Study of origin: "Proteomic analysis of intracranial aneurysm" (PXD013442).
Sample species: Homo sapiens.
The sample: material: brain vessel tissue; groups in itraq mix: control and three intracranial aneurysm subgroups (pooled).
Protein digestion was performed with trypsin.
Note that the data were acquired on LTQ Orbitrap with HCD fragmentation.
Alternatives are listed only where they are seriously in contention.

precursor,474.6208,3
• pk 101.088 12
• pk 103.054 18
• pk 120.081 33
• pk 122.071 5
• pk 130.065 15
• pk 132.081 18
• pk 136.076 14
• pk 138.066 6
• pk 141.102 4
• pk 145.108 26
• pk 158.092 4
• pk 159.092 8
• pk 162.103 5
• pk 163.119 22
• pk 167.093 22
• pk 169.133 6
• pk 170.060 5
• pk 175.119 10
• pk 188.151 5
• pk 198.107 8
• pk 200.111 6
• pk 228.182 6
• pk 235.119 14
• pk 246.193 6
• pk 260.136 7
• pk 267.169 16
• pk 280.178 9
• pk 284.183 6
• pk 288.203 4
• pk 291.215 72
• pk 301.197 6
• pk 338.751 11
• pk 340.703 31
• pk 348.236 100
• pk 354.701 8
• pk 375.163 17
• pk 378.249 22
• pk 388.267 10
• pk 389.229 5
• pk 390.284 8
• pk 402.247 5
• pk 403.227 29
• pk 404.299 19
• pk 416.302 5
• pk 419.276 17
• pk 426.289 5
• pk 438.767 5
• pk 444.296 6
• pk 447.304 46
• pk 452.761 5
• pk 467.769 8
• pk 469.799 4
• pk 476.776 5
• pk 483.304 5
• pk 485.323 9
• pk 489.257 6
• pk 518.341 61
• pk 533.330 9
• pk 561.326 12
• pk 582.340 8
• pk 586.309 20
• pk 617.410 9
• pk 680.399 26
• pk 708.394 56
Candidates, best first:
- [+144.1021]-RPYFPVAVGK[+144.1021]	firm
PTMs: an iTRAQ 4-plex tag on the N-terminus and an iTRAQ 4-plex tag on K10 | Formula: C63[13C]6H108N16[15N]2O14 | Calculated monoisotopic mass: 1420.8434 Da | Intensity explained: 51% | Backbone bonds with an ion: 7 of 9 | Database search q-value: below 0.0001 | Precursor neutral mass: 1420.841 Da
Peak labels:
291.215: y1
348.236: y2
447.304: y3
518.341: y4
617.410: y5
561.326: b3
708.394: b4
354.701: b4++
403.227: b5++
452.761: b6++
533.330: a3
680.399: a4
120.081: Imm-F
136.076: Imm-Y
145.108: whole tag